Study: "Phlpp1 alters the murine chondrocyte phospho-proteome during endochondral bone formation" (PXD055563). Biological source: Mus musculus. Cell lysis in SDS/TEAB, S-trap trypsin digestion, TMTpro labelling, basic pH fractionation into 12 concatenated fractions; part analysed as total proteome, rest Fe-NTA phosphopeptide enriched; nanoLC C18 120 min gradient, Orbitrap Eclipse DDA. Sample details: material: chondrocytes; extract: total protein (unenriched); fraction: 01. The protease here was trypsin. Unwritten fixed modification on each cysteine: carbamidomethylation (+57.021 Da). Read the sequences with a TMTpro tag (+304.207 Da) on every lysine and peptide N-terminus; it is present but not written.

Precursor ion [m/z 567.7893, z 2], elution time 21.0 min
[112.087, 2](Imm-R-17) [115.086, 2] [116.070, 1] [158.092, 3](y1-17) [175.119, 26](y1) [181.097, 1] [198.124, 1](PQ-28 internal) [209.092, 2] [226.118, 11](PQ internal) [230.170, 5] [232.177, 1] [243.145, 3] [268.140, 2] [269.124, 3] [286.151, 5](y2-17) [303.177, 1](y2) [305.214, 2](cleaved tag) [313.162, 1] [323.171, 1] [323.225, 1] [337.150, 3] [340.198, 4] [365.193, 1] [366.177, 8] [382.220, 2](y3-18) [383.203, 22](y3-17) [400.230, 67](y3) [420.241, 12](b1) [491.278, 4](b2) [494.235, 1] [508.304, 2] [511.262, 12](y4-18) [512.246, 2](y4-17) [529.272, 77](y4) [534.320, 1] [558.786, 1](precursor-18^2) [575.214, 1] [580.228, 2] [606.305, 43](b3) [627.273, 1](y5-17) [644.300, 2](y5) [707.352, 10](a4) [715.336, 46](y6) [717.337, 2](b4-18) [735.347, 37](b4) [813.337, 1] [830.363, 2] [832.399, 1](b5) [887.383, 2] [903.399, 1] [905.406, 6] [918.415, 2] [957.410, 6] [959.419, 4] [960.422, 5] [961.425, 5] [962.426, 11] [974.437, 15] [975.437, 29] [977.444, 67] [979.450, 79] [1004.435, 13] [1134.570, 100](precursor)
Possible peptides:
#1 DADEPQR, probability 0.99
Molecular formula: C40[13C]7H76N12[15N]2O18
Calculated monoisotopic mass: 1133.5638 Da
Explained intensity: 63%
Bond coverage: 6 of 6
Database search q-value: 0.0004
Measured neutral mass: 1133.564 Da
Stretches of unproven order: none